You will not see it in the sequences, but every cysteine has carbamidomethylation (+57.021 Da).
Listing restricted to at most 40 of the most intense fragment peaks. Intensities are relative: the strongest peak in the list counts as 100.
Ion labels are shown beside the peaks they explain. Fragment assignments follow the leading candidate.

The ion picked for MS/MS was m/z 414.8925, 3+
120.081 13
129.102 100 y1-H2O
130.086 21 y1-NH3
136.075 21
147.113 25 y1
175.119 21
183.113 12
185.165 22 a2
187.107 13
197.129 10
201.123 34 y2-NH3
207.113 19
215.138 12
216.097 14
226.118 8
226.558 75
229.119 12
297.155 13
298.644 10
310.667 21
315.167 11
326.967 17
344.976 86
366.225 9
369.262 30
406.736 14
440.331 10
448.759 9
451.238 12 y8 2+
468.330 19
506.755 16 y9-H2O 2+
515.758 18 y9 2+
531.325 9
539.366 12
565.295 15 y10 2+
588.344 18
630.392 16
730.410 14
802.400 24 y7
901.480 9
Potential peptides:
1. IVEVNGRPCAK, 99%
Modified residues: only the fixed ones
Molecular formula: C52H91N17O16S
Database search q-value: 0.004
Source protein: nicotinate phosphoribosyltransferase (Ferpe_1087, H9UCE9)
Species: Fervidobacterium pennivorans
Measured neutral mass: 1241.656 Da
Specificity: one end was not made by the enzyme

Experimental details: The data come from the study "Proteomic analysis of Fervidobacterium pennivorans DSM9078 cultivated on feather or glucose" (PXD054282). The sample comes from Fervidobacterium pennivorans DSM 9078. Sample conditions: strain: DSM 9078; genome: CP003260. Proteolytic enzyme: trypsin. Spectrometer: Orbitrap Exploris 480.